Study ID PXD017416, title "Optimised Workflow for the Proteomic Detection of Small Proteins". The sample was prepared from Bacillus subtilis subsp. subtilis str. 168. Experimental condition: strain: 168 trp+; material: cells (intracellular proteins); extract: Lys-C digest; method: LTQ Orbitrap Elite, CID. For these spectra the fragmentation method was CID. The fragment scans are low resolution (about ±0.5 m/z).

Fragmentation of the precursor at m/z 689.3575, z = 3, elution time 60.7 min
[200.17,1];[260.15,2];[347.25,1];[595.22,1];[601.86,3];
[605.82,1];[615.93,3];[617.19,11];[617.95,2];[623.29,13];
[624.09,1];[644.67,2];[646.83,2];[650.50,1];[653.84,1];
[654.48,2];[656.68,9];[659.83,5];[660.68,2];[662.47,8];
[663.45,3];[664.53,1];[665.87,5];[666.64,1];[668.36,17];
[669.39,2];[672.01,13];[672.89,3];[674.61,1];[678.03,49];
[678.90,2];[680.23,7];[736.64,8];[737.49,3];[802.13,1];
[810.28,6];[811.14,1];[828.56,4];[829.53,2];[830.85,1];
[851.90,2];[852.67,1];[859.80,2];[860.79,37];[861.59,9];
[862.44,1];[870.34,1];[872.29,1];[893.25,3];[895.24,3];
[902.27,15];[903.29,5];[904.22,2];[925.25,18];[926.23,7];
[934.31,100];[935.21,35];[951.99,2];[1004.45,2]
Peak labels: 615.93: y11^2 | 617.19: y16-H2O^3 | 623.29: y16^3 | 654.48: b12^2 | 665.87: y17^3 | 736.64: y13^2 | 810.28: y14^2 | 860.79: y15^2 | 925.25: y16-H2O^2 | 934.31: y16^2
Possible sequences:
1) AQM(+15.99)TM(+15.99)IQAITDALRTELK | 0.99
PTMs: oxidation on M3 and oxidation on M5
Elemental formula: C86H152N24O30S2
Monoisotopic mass: 2065.0548 Da
Bond coverage: 7 of 17
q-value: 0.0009
Protein: Pyruvate dehydrogenase E1 component subunit beta (pdhB, P21882)
Location: 2-19
Organism: Bacillus subtilis
Precursor neutral mass: 2065.051 Da
Order not shown by the fragments: I6-Q7, A8-A12, L13-K18